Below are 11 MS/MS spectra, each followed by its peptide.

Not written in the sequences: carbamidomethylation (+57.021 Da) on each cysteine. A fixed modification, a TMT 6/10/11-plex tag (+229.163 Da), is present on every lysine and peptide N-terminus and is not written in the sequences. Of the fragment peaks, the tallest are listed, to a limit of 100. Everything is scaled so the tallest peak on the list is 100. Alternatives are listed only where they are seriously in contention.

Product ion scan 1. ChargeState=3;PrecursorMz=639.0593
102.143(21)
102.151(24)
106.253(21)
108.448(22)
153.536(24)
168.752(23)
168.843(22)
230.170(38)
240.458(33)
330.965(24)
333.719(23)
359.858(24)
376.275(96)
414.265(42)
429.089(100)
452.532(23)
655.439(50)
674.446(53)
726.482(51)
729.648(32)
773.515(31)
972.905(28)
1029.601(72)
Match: ILAQATSDLVNAIK
Posterior probability: 0.90
Other candidates: none found
Elemental formula: C80[13C]8H153N19[15N]2O25
Assigned peaks: 376.275 is y1, 674.446 is y4, 773.515 is y5, 655.439 is b4, 726.482 is b5, 230.170 is whole tag

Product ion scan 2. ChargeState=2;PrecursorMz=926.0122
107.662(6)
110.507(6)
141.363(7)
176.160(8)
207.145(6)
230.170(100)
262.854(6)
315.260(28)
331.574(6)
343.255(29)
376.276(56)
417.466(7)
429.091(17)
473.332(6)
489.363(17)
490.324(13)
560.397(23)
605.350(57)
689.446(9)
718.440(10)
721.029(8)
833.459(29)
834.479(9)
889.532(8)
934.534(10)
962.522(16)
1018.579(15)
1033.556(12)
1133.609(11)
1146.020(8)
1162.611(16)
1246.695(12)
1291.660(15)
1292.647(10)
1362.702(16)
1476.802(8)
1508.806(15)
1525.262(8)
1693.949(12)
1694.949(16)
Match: IFDIDEAEEAIK
Posterior probability: 0.99
Other candidates: none found
Elemental formula: C78[13C]8H137N15[15N]2O27
From protein: Eukaryotic translation initiation factor 2 subunit 2 (Eif2s2, A6KI11)
Residues: 88-99
Assigned peaks: 376.276 is y1, 489.363 is y2, 560.397 is y3, 689.446 is y4, 889.532 is y6, 1018.579 is y7, 1133.609 is y8, 1246.695 is y9, 1508.806 is y11, 343.255 is b1, 490.324 is b2, 605.350 is b3, 718.440 is b4, 833.459 is b5, 962.522 is b6, 1033.556 is b7, 1162.611 is b8, 1291.660 is b9, 315.260 is a1, 230.170 is whole tag

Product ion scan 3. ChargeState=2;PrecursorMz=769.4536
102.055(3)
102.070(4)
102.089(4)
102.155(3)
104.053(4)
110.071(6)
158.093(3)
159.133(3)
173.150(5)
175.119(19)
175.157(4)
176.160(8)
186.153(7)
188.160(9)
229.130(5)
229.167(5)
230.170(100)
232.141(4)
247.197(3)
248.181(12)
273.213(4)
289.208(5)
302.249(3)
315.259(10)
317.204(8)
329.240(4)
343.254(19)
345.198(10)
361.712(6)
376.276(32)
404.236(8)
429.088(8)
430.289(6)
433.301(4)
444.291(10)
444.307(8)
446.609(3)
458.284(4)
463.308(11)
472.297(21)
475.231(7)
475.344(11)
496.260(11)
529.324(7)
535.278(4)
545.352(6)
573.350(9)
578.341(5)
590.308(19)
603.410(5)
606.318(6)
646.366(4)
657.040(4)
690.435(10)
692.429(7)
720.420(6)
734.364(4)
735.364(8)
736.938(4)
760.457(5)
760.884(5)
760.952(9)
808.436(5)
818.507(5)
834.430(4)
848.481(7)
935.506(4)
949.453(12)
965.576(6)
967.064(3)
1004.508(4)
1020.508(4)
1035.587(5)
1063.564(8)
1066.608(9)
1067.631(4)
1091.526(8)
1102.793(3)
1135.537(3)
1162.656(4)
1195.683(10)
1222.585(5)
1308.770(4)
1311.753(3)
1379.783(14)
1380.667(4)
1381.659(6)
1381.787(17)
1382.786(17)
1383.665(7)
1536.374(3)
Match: LETFQSQVK
Posterior probability: 0.99
Other candidates: none found
Elemental formula: C64[13C]8H118N14[15N]2O20
From protein: DnaJ homolog subfamily C member 10 (Dnajc10, Q498R3)
Residues: 779-787
Assigned peaks: 376.276 is y1, 475.344 is y2, 603.410 is y3, 690.435 is y4, 818.507 is y5, 965.576 is y6, 1066.608 is y7, 343.254 is b1, 472.297 is b2, 573.350 is b3, 720.420 is b4, 848.481 is b5, 935.506 is b6, 1063.564 is b7, 315.259 is a1, 444.307 is a2, 545.352 is a3, 760.457 is parent-H2O++, 760.952 is parent-NH3++, 102.055 is immonium E, 230.170 is whole tag

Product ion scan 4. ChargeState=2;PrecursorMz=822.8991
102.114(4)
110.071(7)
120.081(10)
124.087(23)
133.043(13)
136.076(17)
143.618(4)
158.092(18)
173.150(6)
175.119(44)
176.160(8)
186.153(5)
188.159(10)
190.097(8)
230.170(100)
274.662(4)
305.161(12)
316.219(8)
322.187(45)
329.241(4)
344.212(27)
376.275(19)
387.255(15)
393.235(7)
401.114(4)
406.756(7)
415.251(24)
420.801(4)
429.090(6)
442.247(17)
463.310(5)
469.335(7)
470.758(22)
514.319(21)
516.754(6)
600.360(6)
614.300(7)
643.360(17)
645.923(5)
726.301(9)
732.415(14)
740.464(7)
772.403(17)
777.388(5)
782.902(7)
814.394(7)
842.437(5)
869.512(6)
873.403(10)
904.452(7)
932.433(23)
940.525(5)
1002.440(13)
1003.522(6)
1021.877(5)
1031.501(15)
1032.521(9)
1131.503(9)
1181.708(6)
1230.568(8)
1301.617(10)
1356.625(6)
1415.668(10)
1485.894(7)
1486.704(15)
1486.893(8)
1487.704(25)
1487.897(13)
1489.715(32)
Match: NAVEECVYEFR
Posterior probability: 0.99
Other candidates: none found
Elemental formula: C69[13C]4H110N17[15N]O23S
From protein: Heat shock protein 105 kDa (Hsph1, Q66HA8)
Residues: 637-647
Assigned peaks: 175.119 is y1, 322.187 is y2, 1002.440 is y7, 344.212 is b1, 415.251 is b2, 514.319 is b3, 643.360 is b4, 772.403 is b5, 932.433 is b6, 1031.501 is b7, 158.092 is y1-NH3, 305.161 is y2-NH3, 316.219 is a1, 387.255 is a2, 120.081 is immonium F, 133.043 is immonium C(cam), 136.076 is immonium Y, 230.170 is whole tag

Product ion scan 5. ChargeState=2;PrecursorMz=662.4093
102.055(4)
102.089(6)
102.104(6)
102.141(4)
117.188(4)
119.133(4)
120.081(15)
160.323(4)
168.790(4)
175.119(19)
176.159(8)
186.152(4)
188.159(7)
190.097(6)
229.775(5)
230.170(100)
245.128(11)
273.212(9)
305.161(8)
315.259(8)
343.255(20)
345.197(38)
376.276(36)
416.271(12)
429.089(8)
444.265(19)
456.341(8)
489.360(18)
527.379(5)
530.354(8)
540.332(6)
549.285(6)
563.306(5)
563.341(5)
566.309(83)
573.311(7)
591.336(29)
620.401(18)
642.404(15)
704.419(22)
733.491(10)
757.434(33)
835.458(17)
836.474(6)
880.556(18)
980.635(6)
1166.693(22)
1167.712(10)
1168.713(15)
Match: DVFLMLK
Posterior probability: 0.99
Other candidates: none found
Elemental formula: C57[13C]8H108N10[15N]2O14S
Assigned peaks: 376.276 is y1, 489.360 is y2, 620.401 is y3, 733.491 is y4, 880.556 is y5, 345.197 is b1, 444.265 is b2, 591.336 is b3, 704.419 is b4, 835.458 is b5, 416.271 is a2, 563.341 is a3, 120.081 is immonium F, 230.170 is whole tag

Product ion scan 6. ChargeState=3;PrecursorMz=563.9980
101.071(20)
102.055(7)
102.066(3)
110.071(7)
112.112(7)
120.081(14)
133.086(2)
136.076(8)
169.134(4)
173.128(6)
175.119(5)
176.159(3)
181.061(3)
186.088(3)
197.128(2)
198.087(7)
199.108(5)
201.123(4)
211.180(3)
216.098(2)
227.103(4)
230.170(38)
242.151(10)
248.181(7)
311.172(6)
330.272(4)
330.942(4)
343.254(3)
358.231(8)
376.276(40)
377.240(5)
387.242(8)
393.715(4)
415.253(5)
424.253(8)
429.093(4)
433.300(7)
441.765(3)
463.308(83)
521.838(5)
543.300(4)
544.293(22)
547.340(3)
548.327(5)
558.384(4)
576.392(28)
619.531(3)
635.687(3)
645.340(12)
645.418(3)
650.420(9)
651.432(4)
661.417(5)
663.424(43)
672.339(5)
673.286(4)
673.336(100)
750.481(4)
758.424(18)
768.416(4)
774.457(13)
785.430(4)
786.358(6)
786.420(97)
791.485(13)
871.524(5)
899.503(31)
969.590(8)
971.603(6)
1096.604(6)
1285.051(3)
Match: QGEELLQSLSK
Posterior probability: 0.99
Other candidates: none found
Elemental formula: C68[13C]8H130N16[15N]2O24
Assigned peaks: 376.276 is y1, 463.308 is y2, 576.392 is y3, 663.424 is y4, 791.485 is y5, 358.231 is b1, 415.253 is b2, 544.293 is b3, 673.336 is b4, 786.420 is b5, 899.503 is b6, 558.384 is y3-H2O, 645.418 is y4-H2O, 774.457 is y5-NH3, 387.242 is y5-H2O++, 768.416 is b5-H2O, 645.340 is a4, 758.424 is a5, 173.128 is int SL-CO, 198.087 is int QS-H2O, 201.123 is int SL, 216.098 is int QS, 242.151 is int LQ, 101.071 is immonium Q, 102.055 is immonium E, 230.170 is whole tag

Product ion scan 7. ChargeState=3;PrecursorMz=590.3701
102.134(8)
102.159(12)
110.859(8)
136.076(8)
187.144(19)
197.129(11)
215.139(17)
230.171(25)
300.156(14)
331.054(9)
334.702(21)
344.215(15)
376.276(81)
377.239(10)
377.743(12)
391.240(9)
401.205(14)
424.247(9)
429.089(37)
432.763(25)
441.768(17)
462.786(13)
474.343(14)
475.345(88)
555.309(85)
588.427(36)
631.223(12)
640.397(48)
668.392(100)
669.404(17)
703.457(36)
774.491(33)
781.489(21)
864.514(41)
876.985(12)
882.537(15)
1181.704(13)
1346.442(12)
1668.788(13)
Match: GGPNIITLADIVK
Posterior probability: 0.99
Other candidates: none found
Elemental formula: C75[13C]8H143N17[15N]2O22
Assigned peaks: 376.276 is y1, 475.345 is y2, 588.427 is y3, 703.457 is y4, 774.491 is y5, 344.215 is b2, 555.309 is b4, 668.392 is b5, 882.537 is b7, 864.514 is b7-H2O, 640.397 is a5, 187.144 is int IT-CO, 197.129 is int IT-H2O, 215.139 is int IT, 300.156 is int LAD, 401.205 is int TLAD, 230.171 is whole tag

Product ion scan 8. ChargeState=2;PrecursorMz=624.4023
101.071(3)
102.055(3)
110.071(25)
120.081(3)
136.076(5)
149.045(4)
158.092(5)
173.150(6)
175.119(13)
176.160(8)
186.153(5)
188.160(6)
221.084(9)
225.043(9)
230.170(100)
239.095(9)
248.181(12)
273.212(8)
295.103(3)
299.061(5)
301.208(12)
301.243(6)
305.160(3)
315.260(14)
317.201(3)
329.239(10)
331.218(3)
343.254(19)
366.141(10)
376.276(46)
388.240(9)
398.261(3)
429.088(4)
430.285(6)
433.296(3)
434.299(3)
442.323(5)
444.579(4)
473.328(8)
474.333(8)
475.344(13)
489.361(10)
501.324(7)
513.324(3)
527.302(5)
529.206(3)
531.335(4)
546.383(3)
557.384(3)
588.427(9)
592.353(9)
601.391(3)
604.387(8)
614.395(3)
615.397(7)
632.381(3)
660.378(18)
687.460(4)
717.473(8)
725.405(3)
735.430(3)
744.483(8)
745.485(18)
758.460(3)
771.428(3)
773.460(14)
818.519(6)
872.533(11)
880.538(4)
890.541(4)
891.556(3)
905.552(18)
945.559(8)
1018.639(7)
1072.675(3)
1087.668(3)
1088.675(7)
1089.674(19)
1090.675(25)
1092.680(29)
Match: ISTELVK
Posterior probability: 0.98
Other candidates: none found
Elemental formula: C51[13C]8H104N10[15N]2O16
From protein: Glutathione S-transferase kappa 1 (Gstk1, P24473)
Residues: 159-165
Assigned peaks: 376.276 is y1, 475.344 is y2, 588.427 is y3, 717.473 is y4, 818.519 is y5, 905.552 is y6, 343.254 is b1, 430.285 is b2, 531.335 is b3, 660.378 is b4, 773.460 is b5, 872.533 is b6, 513.324 is b3-H2O, 315.260 is a1, 632.381 is a4, 615.397 is parent-H2O++, 102.055 is immonium E, 230.170 is whole tag

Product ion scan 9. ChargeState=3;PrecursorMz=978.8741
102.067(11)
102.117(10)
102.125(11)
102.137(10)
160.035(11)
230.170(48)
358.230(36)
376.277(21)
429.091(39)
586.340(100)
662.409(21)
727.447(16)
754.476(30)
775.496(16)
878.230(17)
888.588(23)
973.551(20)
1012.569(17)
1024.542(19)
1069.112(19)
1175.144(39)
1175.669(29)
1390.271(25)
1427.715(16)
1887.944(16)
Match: QIDPDLGSQEDFKDLLQSAK
Posterior probability: 0.90
Other candidates: none found
Elemental formula: C121[13C]12H215N28[15N]3O42
From protein: Amino acid transporter heavy chain SLC3A2 (Slc3a2, Q794F9)
Residues: 172-191
Assigned peaks: 376.277 is y1, 662.409 is y4, 775.496 is y5, 888.588 is y6, 754.476 is y9++, 1012.569 is y14++, 1069.112 is y15++, 1175.144 is y17++, 358.230 is b1, 586.340 is b3, 1427.715 is b11

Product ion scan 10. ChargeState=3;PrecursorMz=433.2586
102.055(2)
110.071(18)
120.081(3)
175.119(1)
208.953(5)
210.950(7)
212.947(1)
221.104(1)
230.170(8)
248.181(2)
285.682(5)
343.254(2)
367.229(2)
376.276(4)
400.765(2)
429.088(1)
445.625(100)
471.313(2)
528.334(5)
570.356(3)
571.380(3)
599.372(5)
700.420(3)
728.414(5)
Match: LQGAEHGK
Posterior probability: 0.99
Other candidates: none found
Elemental formula: C51[13C]8H98N14[15N]2O16
Assigned peaks: 376.276 is y1, 570.356 is y3, 285.682 is y3++, 343.254 is b1, 471.313 is b2, 528.334 is b3, 599.372 is b4, 728.414 is b5, 571.380 is a4, 700.420 is a5, 102.055 is immonium E, 110.071 is immonium H, 230.170 is whole tag

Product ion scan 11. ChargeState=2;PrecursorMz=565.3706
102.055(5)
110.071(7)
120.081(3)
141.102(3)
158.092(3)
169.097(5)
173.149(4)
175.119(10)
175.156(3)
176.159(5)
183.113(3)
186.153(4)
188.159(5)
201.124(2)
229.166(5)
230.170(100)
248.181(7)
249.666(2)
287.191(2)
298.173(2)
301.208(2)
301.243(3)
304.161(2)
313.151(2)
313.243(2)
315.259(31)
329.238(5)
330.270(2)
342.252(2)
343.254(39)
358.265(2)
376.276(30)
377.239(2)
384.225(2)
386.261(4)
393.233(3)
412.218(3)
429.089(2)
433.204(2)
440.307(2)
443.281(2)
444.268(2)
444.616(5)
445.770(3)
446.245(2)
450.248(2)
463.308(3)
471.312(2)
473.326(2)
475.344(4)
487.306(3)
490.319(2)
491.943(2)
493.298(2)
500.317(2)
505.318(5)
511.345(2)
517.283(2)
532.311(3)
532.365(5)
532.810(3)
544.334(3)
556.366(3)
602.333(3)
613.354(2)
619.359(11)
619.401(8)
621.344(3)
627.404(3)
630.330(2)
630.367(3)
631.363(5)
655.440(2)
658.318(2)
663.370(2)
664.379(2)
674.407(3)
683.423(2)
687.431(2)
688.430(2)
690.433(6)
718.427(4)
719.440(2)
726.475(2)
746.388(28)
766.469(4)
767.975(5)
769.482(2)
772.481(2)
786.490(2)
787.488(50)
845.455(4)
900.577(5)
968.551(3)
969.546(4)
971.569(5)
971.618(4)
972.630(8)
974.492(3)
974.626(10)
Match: LPASGVK
Posterior probability: 0.99
Other candidates: none found
Elemental formula: C46[13C]8H94N10[15N]2O13
From protein: Endosome-lysosome associated apoptosis and autophagy regulator 1 (Elapor1, F1MAB2)
Residues: 370-376
Assigned peaks: 376.276 is y1, 475.344 is y2, 532.365 is y3, 619.401 is y4, 690.433 is y5, 787.488 is y6, 343.254 is b1, 440.307 is b2, 511.345 is b3, 358.265 is y1-H2O, 769.482 is y6-H2O, 315.259 is a1, 556.366 is parent-H2O++, 313.151 is int PASG, 412.218 is int PASGV, 230.170 is whole tag

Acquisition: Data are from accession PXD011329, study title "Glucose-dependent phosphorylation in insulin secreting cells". The sample is from Rattus norvegicus. Proteins were digested with trypsin. The instrument was LTQ Orbitrap Elite.